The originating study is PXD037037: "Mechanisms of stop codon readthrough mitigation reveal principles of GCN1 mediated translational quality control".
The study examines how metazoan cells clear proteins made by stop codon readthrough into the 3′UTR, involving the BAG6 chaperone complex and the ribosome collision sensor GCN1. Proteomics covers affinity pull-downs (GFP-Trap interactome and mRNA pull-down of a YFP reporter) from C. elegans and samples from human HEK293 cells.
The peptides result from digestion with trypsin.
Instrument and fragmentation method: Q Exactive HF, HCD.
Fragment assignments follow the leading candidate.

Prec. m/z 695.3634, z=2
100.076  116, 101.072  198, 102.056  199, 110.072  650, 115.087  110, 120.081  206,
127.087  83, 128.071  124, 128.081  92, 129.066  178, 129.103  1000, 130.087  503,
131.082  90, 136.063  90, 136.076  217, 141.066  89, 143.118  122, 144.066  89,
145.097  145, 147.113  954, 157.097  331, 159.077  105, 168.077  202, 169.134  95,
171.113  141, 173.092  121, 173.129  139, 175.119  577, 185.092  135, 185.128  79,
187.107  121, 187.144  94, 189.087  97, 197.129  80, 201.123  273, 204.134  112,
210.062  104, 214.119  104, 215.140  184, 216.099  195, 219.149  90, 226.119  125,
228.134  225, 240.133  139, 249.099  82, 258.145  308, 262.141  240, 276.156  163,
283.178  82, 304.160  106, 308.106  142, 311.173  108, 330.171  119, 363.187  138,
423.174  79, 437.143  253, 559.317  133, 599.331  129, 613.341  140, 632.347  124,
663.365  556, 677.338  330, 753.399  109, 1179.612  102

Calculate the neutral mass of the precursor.
It is 1388.712 Da, since (m/z − 1.00728) × 2 gives that value.

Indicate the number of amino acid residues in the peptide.
The peptide is 13 residues long.

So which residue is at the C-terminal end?
Residue: lysine (K).

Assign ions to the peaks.
- a(2), 101.072
- b(2), 129.066
- y(1)-18, 129.103
- y(1)-17, 130.087
- y(1), 147.113
- b(3), 216.099
- y(2), 262.141
- b(4)-18, 311.173
- y(3), 363.187
- b(6), 613.341
- precursor-64(2+), 663.365
- b(12)-64, 1179.612

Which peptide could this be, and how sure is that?
- GASIQRPGM[Oxidation]LTDK [99%]